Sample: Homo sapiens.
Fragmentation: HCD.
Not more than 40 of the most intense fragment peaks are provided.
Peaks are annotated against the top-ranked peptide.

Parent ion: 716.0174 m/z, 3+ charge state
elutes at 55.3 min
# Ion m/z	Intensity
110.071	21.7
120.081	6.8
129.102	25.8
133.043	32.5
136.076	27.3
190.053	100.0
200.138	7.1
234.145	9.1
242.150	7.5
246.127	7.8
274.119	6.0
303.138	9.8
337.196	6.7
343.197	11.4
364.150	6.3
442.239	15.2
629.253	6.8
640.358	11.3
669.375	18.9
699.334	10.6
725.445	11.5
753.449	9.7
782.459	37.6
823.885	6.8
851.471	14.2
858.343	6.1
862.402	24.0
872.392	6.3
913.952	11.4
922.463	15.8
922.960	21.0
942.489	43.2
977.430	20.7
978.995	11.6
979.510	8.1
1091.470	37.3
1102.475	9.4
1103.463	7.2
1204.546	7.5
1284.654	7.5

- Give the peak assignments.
  y2+ 234.15
y4+ 442.24
y6+ 699.33
y7+ 862.40
y8+ 977.43
y9+ 1091.47
y10+ 1204.55
y15++ 922.46
y16++ 979.00
b1+ 190.05
b2+ 303.14
b5+ 669.38
b6+ 782.46
b7+ 942.49
b10+ 1284.65
y15-NH3++ 913.95
internal AK 200.14
internal IC(+57.02)-CO 246.13
internal IC(+57.02) 274.12
internal HAK 337.20
internal PRLIC(+57.02) 640.36
immonium H 110.07
immonium C(cam) 133.04
immonium Y 136.08
y15++ 13C 922.96

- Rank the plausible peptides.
  (+42.01)-M(+15.99)LPRLIC(+57.02)INDYEQHAKS
Conf.: 99%

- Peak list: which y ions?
  y2, y4, y6, y7, y8, y9, y10, y15 and y16.

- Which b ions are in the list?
  b1, b2, b5, b6, b7 and b10.

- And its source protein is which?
  2-Hydroxyacid oxidase 1 (HAO1, Q9UJM8), residues 1 to 17.

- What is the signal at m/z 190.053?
  The m/z 190.053 peak is b1+, meaning the first residue (M), charge 1+.